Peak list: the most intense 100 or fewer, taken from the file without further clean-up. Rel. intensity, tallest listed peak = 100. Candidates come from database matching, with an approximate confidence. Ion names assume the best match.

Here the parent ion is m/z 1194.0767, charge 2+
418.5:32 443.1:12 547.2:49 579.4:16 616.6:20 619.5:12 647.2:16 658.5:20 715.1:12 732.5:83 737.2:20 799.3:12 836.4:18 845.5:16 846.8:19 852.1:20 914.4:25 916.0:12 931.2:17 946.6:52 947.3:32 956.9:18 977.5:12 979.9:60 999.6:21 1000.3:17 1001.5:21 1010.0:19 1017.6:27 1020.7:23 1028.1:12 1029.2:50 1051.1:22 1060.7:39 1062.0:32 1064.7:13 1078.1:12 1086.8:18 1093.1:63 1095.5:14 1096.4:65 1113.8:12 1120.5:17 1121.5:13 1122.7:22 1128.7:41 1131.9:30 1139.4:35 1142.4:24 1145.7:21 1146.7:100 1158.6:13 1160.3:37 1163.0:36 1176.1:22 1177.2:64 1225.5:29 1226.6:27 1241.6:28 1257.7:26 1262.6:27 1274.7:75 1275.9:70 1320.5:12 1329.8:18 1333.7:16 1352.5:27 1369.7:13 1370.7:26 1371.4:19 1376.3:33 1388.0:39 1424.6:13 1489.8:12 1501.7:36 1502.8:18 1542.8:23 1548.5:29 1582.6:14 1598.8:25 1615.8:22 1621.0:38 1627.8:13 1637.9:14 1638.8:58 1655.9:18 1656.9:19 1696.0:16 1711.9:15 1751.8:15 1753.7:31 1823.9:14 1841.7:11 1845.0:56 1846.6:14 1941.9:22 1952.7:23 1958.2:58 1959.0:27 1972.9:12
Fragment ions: 418.5 -> y4, 547.2 -> y5, 732.5 -> y7, 845.5 -> y8, 946.6 -> y9, 1017.6 -> y10, 1146.7 -> y11, 1274.7 -> y12, 1388.0 -> y13, 1501.7 -> y14, 1615.8 -> y15, 1958.2 -> y18, 979.9 -> y18^2+, 1029.2 -> y19^2+, 1064.7 -> y20^2+, 1093.1 -> y21^2+, 658.5 -> b7, 1000.3 -> b10, 1113.8 -> b11, 1241.6 -> b12, 1370.7 -> b13, 1542.8 -> b15, 1655.9 -> b16, 999.6 -> y10-H2O, 1257.7 -> y12-NH3, 1369.7 -> y13-H2O, 1598.8 -> y15-NH3, 1711.9 -> y16-H2O, 1095.5 -> b11-H2O, 1352.5 -> b13-H2O, 1424.6 -> b14-NH3, 1637.9 -> b16-H2O, 1751.8 -> b17-H2O, 1823.9 -> b18-NH3, 1275.9 -> y12 isotope, 1502.8 -> y14 isotope, 1656.9 -> b16 isotope
Peptide call: DSGAVNNNNNIQEATLNAELASK - very high
Modified residues: none | Elemental formula: C96H159N31O40 | Calculated mass: 2386.1361 Da | Precursor mass error: +1.2 ppm | Explained intensity: 45% | Bonds covered: 16 of 22 | Source protein: MurNAc-LAA domain-containing protein (B2M23_07270, A0AAC9W2P0) | Species: Eubacterium limosum | Measured neutral mass: 2386.139 Da | Order not shown by the fragments: D1-S2, N17-A18, L20-K23

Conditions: Species sampled: Eubacterium limosum. Sample details: strain: ATCC 8486; genome: CP019962.1; material: cells; treatment: gamma-butyrobetaine as growth substrate; dose: 50 mM; medium: defined anaerobic low salt medium. Proteolytic enzyme: trypsin. Instrument = Orbitrap Fusion. Low-resolution MS/MS; allow 0.5 m/z on fragment masses.